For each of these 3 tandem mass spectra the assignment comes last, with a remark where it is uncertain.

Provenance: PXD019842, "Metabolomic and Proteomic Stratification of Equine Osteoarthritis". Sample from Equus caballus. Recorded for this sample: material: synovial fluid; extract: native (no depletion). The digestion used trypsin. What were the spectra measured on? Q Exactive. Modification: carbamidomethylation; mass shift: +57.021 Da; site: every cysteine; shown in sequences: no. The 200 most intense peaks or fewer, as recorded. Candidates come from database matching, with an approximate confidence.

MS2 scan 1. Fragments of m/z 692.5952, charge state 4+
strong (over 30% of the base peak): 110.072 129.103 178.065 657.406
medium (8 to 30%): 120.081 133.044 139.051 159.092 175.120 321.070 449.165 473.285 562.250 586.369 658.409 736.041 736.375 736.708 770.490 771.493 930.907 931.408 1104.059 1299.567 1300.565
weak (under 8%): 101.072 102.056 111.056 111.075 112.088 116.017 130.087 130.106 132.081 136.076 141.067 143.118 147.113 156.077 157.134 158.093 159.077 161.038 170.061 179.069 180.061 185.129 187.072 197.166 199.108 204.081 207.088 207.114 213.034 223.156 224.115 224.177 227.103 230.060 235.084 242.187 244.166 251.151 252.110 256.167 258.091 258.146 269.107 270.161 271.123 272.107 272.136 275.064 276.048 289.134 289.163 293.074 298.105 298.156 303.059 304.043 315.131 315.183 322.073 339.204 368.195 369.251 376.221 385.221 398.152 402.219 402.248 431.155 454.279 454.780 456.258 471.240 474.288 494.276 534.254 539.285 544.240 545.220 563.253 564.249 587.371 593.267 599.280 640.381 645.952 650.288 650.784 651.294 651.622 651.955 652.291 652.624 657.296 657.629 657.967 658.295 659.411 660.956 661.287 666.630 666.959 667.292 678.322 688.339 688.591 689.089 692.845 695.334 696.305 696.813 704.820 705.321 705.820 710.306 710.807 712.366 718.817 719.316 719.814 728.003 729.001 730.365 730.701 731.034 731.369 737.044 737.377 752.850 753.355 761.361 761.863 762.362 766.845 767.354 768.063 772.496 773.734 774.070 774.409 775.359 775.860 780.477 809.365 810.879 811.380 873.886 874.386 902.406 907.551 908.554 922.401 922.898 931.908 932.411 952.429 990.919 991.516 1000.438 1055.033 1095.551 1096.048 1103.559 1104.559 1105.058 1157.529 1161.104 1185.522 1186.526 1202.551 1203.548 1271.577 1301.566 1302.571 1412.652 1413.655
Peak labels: 102.056 imm(E); 110.072 imm(H); 111.075 imm(H) 13C; 112.088 imm(R-NH3); 133.044 a(1); 157.134 int LA-CO; 158.093 y(1)-NH3; 175.120 y(1); 185.129 int LA; 199.108 int PE-CO; 223.156 int HL-CO; 224.115 int NH-CO; 227.103 int PE; 242.187 int KL; 251.151 int HL; 252.110 int NH; 256.167 int ALA; 258.091 int PC; 272.136 y(2)-NH3; 289.134 int CK; 289.163 y(2); 293.074 a(2); 303.059 b(2)-H2O; 321.070 b(2); 322.073 b(2) 13C; 369.251 int LALA; 385.221 y(3)-NH3; 402.219 int CKL; 402.248 y(3); 431.155 b(3)-H2O; 449.165 b(3); 454.279 y(8)++; 454.780 y(8)++ 13C; 456.258 y(4)-NH3; 473.285 y(4); 474.288 y(4) 13C; 534.254 a(4); 544.240 b(4)-H2O; 545.220 b(4)-NH3; 562.250 b(4); 563.253 b(4) 13C; 586.369 y(5); 587.371 y(5) 13C; 599.280 int PESER; 640.381 y(6)-NH3; 657.406 y(6); 666.630 b(16)+++; 666.959 b(16)+++ 13C; 667.292 b(16)+++ 13C2; 688.339 parent-NH3++++; 688.591 parent-NH3++++ 13C; 712.366 int PESERL; 728.003 b(18)+++; 736.041 y(19)+++; 736.375 y(19)+++ 13C; 736.708 y(19)+++ 13C2; 737.044 y(19)+++ 13C3; 770.490 y(7); 771.493 y(7) 13C; 772.496 y(7) 13C2; 773.734 y(20)+++; 774.070 y(20)+++ 13C; 774.409 y(20)+++ 13C2; 809.365 b(13)++; 873.886 b(14)++; 874.386 b(14)++ 13C; 907.551 y(8); 908.554 y(8) 13C; 922.401 b(15)-NH3++; 922.898 b(15)-NH3++ 13C; 930.907 b(15)++; 931.408 b(15)++ 13C; 931.908 b(15)++ 13C2; 932.411 b(15)++ 13C3; 990.919 b(16)-NH3++; 1055.033 y(18)++; 1103.559 y(19)++; 1104.059 y(19)++ 13C; 1104.559 y(19)++ 13C2; 1105.058 y(19)++ 13C3
Match: CCKLPESERLPCSENHLALALNR, probability 0.99
Observed mass: 2766.352 Da

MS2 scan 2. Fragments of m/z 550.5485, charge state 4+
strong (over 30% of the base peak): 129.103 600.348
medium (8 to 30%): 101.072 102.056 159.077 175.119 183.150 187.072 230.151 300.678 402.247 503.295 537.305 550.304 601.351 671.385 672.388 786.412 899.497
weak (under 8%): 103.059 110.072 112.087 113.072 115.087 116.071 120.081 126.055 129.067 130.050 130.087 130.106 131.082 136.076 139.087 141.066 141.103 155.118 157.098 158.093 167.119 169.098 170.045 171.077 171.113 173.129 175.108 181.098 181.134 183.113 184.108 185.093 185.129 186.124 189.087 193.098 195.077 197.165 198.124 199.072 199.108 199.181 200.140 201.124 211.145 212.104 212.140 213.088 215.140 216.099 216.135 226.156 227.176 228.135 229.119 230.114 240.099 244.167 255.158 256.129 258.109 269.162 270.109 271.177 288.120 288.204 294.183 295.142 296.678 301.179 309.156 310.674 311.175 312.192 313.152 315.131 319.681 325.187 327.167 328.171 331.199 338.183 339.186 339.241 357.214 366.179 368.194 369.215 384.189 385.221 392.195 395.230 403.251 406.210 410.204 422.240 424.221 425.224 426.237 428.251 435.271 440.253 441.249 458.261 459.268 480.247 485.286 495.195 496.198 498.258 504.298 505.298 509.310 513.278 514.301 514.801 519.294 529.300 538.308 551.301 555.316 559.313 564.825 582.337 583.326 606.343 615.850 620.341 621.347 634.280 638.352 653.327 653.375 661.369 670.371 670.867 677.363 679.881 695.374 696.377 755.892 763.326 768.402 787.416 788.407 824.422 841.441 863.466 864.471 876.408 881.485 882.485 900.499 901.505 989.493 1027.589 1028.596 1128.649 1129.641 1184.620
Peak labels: 101.072 imm(Q); 102.056 a(1); 103.059 a(1) 13C; 112.087 imm(R-NH3); 131.082 int TG-CO; 141.066 int TG-H2O; 141.103 int AP-CO; 158.093 y(1)-NH3; 159.077 int TG; 169.098 int AP; 171.113 int PT-CO; 175.119 y(1); 181.098 int PT-H2O; 183.150 int PL-CO; 187.072 int GE; 189.087 a(2); 198.124 int SK-H2O; 199.072 b(2)-H2O; 199.108 int PT; 200.140 int NL-CO; 201.124 int LD-CO; 211.145 int PL; 212.104 int QT-H2O; 212.140 int TK-H2O; 215.140 int LT; 216.099 int TN; 216.135 int SK; 226.156 int KP; 228.135 int NL; 229.119 int LD; 230.114 int QT; 230.151 int TK; 240.099 int EQ-H2O; 258.109 int EQ; 270.109 int TGE-H2O; 271.177 y(2)-NH3; 288.120 int TGE; 288.204 y(2); 294.183 int PLT-H2O; 295.142 int PTN-H2O; 300.678 y(5)++; 301.179 y(5)++ 13C; 312.192 int PLT; 313.152 int PTN; 315.131 int GEQ; 319.681 b(6)-H2O++; 327.167 b(3)-H2O; 328.171 b(3)-H2O 13C; 331.199 int TTK; 339.241 int KPL; 357.214 int KLD; 369.215 int PLTG; 384.189 int APTN; 385.221 y(3)-NH3; 402.247 y(3); 403.251 y(3) 13C; 424.221 b(4)-H2O; 425.224 b(4)-H2O 13C; 426.237 int PTNL; 428.251 int KLDA; 441.249 y(8)-H2O++; 458.261 int TKLD; 485.286 y(4)-H2O; 498.258 int PLTGE; 503.295 y(4); 504.298 y(4) 13C; 505.298 y(4) 13C2; 514.301 y(9)++; 514.801 y(9)++ 13C; 537.305 b(5)-H2O; 538.308 b(5)-H2O 13C; 555.316 b(5); 564.825 y(10)++; 582.337 y(5)-H2O; 583.326 y(5)-NH3; 600.348 y(5); 601.351 y(5) 13C; 606.343 y(11)-H2O++; 638.352 b(6)-H2O; 653.375 y(6)-H2O; 670.371 y(12)-H2O++; 670.867 y(12)-NH3++; 671.385 y(6); 672.388 y(6) 13C; 695.374 b(7)-H2O; 696.377 b(7)-H2O 13C; 755.892 b(14)-H2O++; 768.402 y(7)-H2O; 786.412 y(7); 787.416 y(7) 13C; 824.422 b(8)-H2O; 881.485 y(8)-H2O; 882.485 y(8)-H2O 13C; 899.497 y(8); 900.499 y(8) 13C; 901.505 y(8) 13C2; 1027.589 y(9); 1028.596 y(9) 13C; 1128.649 y(10)
Match: ESKPLTGEQTTKLDAPTNLR, probability 0.99
Observed mass: 2198.165 Da

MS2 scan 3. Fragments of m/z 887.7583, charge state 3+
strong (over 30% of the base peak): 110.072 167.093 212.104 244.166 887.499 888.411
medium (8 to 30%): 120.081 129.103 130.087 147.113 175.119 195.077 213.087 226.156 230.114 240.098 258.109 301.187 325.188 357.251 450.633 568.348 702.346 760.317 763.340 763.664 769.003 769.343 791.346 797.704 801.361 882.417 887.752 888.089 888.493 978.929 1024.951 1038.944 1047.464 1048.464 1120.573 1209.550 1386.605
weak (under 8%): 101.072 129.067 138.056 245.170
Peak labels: no ion series assigned
Match: none found
Observed mass: 2660.253 Da